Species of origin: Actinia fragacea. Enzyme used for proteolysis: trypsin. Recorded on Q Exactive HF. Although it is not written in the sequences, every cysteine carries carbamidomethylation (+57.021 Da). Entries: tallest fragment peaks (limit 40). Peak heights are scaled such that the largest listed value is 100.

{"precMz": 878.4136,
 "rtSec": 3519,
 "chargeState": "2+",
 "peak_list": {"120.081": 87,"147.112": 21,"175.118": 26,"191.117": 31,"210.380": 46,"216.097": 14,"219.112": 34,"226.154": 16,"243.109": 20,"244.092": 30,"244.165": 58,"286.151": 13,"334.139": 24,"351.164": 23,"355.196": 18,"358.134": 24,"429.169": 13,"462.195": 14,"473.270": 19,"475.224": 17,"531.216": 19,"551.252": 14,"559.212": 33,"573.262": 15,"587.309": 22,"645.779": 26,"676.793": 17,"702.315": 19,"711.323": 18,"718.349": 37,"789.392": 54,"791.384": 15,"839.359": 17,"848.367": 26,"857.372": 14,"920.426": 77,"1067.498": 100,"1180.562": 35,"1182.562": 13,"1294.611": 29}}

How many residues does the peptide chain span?
Residues: 15.

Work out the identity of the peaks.
imm F at 120.081, y1 at 147.112, a2 at 191.117, int(NT) at 216.097, b2 at 219.112, y2-H2O at 226.154, int(QN) at 243.109, int(DQ) at 244.092, y2 at 244.165, b3 at 334.139, y3-NH3 at 355.196, int(DQN) at 358.134, int(ADQN) at 429.169, b4 at 462.195, y4 at 473.270, b5-NH3 at 559.212, y5 at 587.309, y6 at 718.349, y7 at 789.392, y8 at 920.426, y9 at 1067.498, y10 at 1180.562, y11 at 1294.611

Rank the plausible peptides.
FADQNLFMAMNTQPK
Probability correct: 0.99
Other possibilities: nothing close

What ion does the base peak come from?
It is y9 at m/z 1067.498: the last 9 residues (FMAMNTQPK), charge 1+.

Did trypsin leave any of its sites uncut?
Missed cleavages: none.

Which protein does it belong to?
Uncharacterized protein LOC116306312 (LOC116306312, A0A6P8J3P4, Actinia tenebrosa), residues 408 to 422 (other genes whose proteins hold it: 1).